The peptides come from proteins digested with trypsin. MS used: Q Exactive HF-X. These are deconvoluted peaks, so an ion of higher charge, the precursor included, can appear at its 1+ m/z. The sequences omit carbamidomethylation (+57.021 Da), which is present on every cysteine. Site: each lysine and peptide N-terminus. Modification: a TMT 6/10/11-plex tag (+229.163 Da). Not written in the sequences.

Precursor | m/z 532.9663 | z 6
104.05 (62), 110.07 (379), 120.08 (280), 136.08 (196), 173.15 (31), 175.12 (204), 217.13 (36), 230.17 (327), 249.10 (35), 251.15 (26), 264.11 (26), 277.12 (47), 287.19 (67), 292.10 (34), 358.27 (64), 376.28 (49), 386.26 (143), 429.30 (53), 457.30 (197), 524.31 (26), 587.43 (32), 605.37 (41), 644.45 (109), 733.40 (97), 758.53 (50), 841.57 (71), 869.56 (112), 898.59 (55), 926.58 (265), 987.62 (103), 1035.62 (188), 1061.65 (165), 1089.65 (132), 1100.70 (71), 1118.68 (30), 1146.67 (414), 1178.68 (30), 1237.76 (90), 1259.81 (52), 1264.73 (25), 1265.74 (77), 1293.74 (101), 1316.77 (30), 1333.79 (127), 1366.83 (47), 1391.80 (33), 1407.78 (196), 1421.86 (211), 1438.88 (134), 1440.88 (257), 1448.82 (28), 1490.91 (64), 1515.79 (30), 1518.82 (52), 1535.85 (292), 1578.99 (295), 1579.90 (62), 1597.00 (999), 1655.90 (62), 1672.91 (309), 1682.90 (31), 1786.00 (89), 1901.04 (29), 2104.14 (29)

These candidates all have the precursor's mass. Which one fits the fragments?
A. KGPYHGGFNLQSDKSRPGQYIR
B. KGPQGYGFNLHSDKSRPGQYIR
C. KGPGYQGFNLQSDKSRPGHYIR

B, sequence KGPQGYGFNLHSDKSRPGQYIR. b and y ion matches: 7 for A, 16 for B and 10 for C.

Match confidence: almost certain, 99%
Assignments: immonium H (110.07); immonium F (120.08); immonium Y (136.08); y1 (175.12); intact tag (230.17); internal LH (251.15); b1 (587.43); b2 (644.45); y6 (733.40); a4 (841.57); b4 (869.56); a5 (898.59); b5 (926.58); a6 (1061.65); b6 (1089.65); a7 (1118.68); b7 (1146.67); a8 (1265.74); b8 (1293.74); y9-NH3 (1316.77); y9 (1333.79); b9 (1407.78); y10 (1448.82); y11-NH3 (1518.82); y11 (1535.85); y12-NH3 (1655.90); y12 (1672.91); y13 (1786.00); y16 (2104.14)